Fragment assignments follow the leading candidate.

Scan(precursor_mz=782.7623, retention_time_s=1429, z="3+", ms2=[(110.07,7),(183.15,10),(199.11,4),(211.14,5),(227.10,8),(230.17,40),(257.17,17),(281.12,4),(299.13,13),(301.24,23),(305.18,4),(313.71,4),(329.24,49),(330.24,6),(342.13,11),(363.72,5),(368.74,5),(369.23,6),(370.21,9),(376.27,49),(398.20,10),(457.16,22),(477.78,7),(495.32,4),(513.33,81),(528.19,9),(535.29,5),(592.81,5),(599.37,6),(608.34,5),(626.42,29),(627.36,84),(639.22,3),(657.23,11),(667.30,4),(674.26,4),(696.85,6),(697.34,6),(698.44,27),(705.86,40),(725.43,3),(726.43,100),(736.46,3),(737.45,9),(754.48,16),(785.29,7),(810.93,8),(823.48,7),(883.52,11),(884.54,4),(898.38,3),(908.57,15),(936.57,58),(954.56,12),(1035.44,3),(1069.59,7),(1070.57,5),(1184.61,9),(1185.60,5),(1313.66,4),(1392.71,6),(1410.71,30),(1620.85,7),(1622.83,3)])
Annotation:
376.27: y1
257.17: y2(2+)
626.42: y3
313.71: y3(2+)
754.48: y4
883.52: y5
954.56: y6
477.78: y6(2+)
1069.59: y7
535.29: y7(2+)
1184.61: y8
592.81: y8(2+)
1313.66: y9
1410.71: y10
705.86: y10(2+)
1620.85: y12
810.93: y12(2+)
329.24: b1
627.36: b4
726.43: b5
823.48: b6
936.57: b7
1392.71: b11
495.32: y2-H2O
736.46: y4-H2O
737.45: y4-NH3
369.23: y4-NH3(2+)
696.85: y10-H2O(2+)
697.34: y10-NH3(2+)
301.24: a1
599.37: a4
698.44: a5
908.57: a7
183.15: int. PL-CO
199.11: int. PE-CO
211.14: int. PL
227.10: int. PE
281.12: int. PSN-H2O
299.13: int. PSN
342.13: int. PED
398.20: int. PSNV
457.16: int. PEDD
528.19: int. PEDDA
608.34: int. PSNVPL
657.23: int. PEDDAE
667.30: int. PLPEDD
110.07: imm. H
230.17: whole tag
Peptide call: (+229.16)-VPSNVPLPEDDAEQLHK(+229.16)
Match confidence: 0.99
Mods: a TMT 6/10/11-plex tag on the N-terminus and a TMT 6/10/11-plex tag on K17
Chemical formula: C98[13C]8H170N24[15N]2O33
Monoisotopic mass: 2345.2633 Da
Mass error: +0.8 ppm
Matched intensity: 85%
Bond coverage: 14 of 16
Measured neutral mass: 2345.265 Da
Order not shown by the fragments: P2-N4

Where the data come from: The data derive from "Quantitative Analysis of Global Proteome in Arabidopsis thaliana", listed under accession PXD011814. This sample is of Arabidopsis thaliana origin. Recorded for this sample: material: seedling. Digestion was done with trypsin. The fragmentation method was HCD, and the measurements were made on Q Exactive.